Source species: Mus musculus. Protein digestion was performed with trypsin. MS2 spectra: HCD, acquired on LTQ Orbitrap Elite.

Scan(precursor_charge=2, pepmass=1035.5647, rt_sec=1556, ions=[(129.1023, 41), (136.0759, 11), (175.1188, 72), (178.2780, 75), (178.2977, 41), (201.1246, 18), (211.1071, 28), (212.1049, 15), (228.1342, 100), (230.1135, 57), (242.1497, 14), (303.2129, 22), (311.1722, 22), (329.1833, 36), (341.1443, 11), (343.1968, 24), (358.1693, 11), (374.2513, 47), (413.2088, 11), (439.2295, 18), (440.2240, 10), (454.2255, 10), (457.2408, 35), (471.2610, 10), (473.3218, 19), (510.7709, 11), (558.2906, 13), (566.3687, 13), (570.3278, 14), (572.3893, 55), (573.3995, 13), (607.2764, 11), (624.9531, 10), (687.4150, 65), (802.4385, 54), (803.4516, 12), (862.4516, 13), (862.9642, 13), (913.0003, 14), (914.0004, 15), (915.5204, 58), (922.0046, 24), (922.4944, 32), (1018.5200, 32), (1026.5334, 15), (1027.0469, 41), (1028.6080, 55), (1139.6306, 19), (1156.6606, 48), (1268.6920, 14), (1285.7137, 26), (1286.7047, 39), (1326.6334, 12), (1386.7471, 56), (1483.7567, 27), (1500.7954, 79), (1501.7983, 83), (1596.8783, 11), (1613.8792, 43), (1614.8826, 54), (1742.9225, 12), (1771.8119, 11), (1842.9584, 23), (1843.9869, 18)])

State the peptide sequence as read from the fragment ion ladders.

For precursor m/z 1035.5647 and charge 2+: neutral mass 2069.115 Da.

From a start of water plus a proton (19.018), the y ions read from the C-terminal end:
y1 175.1188: +156.1010 = R
y2 303.2129: +128.0941 = K
y3 374.2513: +71.0384 = A
y4 473.3218: +99.0705 = V
y5 572.3893: +99.0675 = V
y6 687.4150: +115.0257 = D
y7 802.4385: +115.0235 = D
y8 915.5204: +113.0819 = L/I
y9 1028.6080: +113.0876 = L/I
y10 1156.6606: +128.0526 = Q
y11 1285.7137: +129.0531 = E
y12 1386.7471: +101.0334 = T
y13 1500.7954: +114.0483 = N
y14 1613.8792: +113.0838 = L/I
Whole peptide (MH+) minus the last y ion: 456.24 = a gap, not read here

Here is the b series, read from the N-terminus and starting from a proton (1.007):
b2 228.1342: +227.1269 = a gap that fits A + R, or L/I + N, or Q + V (order open)
b3 329.1833: +101.0491 = T
b4 457.2408: +128.0575 = Q
b5 570.3278: +113.0870 = L/I
b(n) 1268.6920: +698.3642 = a gap, not read here

Together the steps give <gap 227.1269>TQLNTEQLLDDVVAKR, with each open stretch written as its mass. Any L could be I.

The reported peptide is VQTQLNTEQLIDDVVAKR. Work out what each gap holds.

227.1269 = VQ (calculated 227.127)
Total: 2069.112 Da calculated, 2069.115 Da from the precursor.

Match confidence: 0.99
Interpreted peaks: y1 at 175.1188, y2 at 303.2129, y3 at 374.2513, y4 at 473.3218, y5 at 572.3893, y6 at 687.4150, y7 at 802.4385, y8 at 915.5204, y9 at 1028.6080, y10 at 1156.6606, y11 at 1285.7137, y12 at 1386.7471, y13 at 1500.7954, y14 at 1613.8792, y16 at 1842.9584, y16++ at 922.0046, b2 at 228.1342, b3 at 329.1833, b4 at 457.2408, b5 at 570.3278, b11 at 1268.6920, y10-NH3 at 1139.6306, y13-NH3 at 1483.7567, y14-NH3 at 1596.8783, y15-NH3++ at 862.9642, y16-H2O++ at 913.0003, b2-NH3 at 211.1071, b3-H2O at 311.1722, b4-H2O at 439.2295, precursor-NH3++ at 1027.0469, internal-QT-H2O at 212.1049, internal-QT at 230.1135, internal-QL at 242.1497, internal-TQL at 343.1968, internal-QTQ at 358.1693, y13 isotope at 1501.7983, y14 isotope at 1614.8826